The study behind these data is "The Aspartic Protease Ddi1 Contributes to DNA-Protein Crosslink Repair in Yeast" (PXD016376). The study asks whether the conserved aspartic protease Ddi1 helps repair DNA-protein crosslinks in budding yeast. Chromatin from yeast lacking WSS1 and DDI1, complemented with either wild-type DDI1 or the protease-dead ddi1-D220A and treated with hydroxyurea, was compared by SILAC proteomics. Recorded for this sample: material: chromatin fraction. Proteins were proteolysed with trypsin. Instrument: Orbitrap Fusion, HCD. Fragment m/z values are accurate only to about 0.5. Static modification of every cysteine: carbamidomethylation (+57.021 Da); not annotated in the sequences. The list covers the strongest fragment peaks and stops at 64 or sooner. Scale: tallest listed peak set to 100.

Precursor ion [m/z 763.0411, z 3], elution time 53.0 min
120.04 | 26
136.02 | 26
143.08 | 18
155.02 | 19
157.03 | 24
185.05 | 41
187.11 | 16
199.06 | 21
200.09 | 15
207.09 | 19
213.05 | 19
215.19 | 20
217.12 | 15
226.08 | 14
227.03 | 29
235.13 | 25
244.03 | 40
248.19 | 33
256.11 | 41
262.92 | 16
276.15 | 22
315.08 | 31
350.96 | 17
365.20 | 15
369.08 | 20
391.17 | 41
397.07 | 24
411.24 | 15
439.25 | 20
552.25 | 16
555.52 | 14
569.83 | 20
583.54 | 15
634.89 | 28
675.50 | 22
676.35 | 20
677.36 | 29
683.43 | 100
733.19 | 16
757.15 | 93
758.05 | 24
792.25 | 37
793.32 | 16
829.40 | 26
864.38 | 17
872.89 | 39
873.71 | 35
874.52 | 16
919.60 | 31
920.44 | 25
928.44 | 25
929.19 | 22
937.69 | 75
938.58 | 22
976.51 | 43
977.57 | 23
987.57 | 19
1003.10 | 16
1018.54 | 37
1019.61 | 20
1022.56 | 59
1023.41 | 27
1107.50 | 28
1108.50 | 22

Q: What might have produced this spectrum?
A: QDAVESYEPHIVVELQSDTK
Conf.: 95%
Close rivals: none found

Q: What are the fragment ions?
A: 248.19 (y2); 1018.54 (y9); 634.89 (y11^2); 683.43 (y12^2); 829.40 (y14^2); 872.89 (y15^2); 937.69 (y16^2); 1022.56 (y18^2); 244.03 (b2); 315.08 (b3); 227.03 (b2-NH3); 569.83 (b10-H2O^2); 226.08 (b2-H2O or y4^2); 397.07 (b4-NH3 or b7^2); 919.60 (y8 or b16^2); 757.15 (precursor-H2O^3); 136.02 (immonium Y); 1019.61 (y9 isotope)

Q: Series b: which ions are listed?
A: b2 and b3.

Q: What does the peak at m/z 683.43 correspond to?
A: You are looking at y12^2 at m/z 683.43, which corresponds to the last 12 residues (PHIVVELQSDTK), charge 2+.

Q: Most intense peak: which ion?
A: Peak m/z 683.43 -> y12^2: the last 12 residues (PHIVVELQSDTK), charge 2+.

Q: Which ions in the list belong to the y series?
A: y2, y9, y11, y12, y14, y15, y16 and y18.